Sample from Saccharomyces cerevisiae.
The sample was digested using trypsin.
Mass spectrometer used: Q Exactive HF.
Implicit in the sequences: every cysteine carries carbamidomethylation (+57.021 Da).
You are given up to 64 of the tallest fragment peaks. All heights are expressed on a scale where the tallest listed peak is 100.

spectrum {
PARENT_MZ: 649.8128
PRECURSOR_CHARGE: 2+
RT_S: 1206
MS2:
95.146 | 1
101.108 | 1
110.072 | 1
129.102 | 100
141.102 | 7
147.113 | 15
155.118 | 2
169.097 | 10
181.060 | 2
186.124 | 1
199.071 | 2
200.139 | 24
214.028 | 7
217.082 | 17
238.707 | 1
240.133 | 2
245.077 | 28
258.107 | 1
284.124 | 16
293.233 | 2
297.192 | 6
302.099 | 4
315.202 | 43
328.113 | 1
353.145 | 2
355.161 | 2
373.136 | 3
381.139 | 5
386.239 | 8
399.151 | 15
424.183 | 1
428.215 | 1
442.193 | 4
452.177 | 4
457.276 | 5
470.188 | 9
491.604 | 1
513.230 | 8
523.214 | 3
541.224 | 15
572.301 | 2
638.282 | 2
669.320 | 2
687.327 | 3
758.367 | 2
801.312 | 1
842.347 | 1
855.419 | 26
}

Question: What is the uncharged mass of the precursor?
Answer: It is 1297.611 Da, since (m/z − 1.00728) × 2 gives that value.

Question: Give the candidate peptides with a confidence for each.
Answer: DEAKPADDAAPAK
Confidence in the match: 99%
Other candidates: -

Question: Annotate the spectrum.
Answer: 101.108: K immonium, 129.102: y1-H2O, 147.113: y1, 200.139: y2-H2O, 217.082: a2, 240.133: internal-AAP, 245.077: b2, 258.107: internal-DAA, 284.124: internal-PAD, 297.192: y3-H2O, 302.099: internal-ADD, 315.202: y3, 355.161: b7-H2O++, 373.136: internal-ADDA, 386.239: y4, 399.151: internal-PADD, 428.215: y9++, 457.276: y5, 470.188: internal-PADDA, 541.224: internal-PADDAA, 572.301: y6, 669.320: y7-H2O, 687.327: y7, 758.367: y8, 842.347: b8, 855.419: y9

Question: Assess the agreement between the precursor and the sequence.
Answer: Since the calculated m/z is 649.8148, the error works out to -3.0 ppm.

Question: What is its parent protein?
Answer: Elongation factor 1-gamma 2 (TEF4, P36008), residues 237 to 249.